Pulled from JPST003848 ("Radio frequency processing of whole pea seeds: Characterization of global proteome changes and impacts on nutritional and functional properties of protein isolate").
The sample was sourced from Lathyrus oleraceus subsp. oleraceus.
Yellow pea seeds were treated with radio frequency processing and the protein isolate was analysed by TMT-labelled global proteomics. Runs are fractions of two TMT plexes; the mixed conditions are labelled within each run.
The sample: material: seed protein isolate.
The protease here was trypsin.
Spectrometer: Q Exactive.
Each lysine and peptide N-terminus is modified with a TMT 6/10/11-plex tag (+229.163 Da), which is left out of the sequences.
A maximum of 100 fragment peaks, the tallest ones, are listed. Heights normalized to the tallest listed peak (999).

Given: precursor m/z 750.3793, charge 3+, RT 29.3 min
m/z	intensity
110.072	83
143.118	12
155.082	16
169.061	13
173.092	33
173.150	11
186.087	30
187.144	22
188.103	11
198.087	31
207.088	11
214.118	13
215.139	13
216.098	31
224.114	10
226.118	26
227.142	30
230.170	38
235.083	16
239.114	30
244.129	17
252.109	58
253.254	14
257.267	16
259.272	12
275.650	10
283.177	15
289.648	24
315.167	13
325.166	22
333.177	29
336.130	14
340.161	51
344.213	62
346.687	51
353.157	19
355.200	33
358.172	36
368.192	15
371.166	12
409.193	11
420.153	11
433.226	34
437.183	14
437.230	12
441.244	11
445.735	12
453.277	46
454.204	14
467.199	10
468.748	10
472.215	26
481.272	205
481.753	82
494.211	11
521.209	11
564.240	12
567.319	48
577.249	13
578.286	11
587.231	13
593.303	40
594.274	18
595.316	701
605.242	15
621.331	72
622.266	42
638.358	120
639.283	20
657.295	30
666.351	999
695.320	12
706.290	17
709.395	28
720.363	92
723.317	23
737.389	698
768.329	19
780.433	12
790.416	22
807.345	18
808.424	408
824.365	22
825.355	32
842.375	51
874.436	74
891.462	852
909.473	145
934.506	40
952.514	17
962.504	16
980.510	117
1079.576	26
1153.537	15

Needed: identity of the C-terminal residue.
Threonine (T)

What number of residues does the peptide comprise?
Residues: 20.

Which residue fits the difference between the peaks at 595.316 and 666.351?
That is a gap of 71.035, so it matches alanine (A) (residue mass 71.037).

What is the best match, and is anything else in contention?
NHNAAATAVNTLGQGQNHTT
P(correct): 99%
Other contenders: nothing close

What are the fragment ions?
y3: 358.17
y4: 472.22
y6: 657.30
y8: 842.38
b1: 344.21
b2: 481.27
b3: 595.32
b4: 666.35
b5: 737.39
b6: 808.42
b7: 909.47
b8: 980.51
b9: 1079.58
y3-H2O: 340.16
y4-H2O: 454.20
y6-H2O: 639.28
y7-NH3: 768.33
y8-H2O: 824.37
y8-NH3: 825.36
b3-NH3: 578.29
b3-NH3²⁺: 289.65
b4-NH3²⁺: 325.17
b5-NH3: 720.36
b6-H2O: 790.42
b7-H2O: 891.46
b8-H2O: 962.50
b8-H2O²⁺: 481.75
a2: 453.28
a3: 567.32
a4: 638.36
a5: 709.40
a6: 780.43
a8: 952.51
int AT-H2O: 155.08
int AT: 173.09
int NA: 186.09
int TL-CO: 187.14
int NT-CO: 188.10
int NT-H2O: 198.09
int VN: 214.12
int TL: 215.14
int NT: 216.10
int HN-CO: 224.11
int AAT-H2O: 226.12
int HT: 239.11
int AAT: 244.13
int HN: 252.11
int VNT: 315.17
int NHT: 353.16
int GQGQ: 371.17
imm(H): 110.07
whole tag: 230.17

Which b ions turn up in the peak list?
b1, b2, b3, b4, b5, b6, b7, b8 and b9.

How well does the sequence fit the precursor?
Error in ppm: +0.6 (calculated m/z 750.3789).

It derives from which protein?
Seed albumin protein of a late embryogenesis abundant group 1 (SCA, A0A8J9XFJ8), residues 65 to 84 (shared; other genes: 1).

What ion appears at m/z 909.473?
m/z 909.473 is assigned as b7, that is, the first 7 residues (NHNAAAT), charge 1+.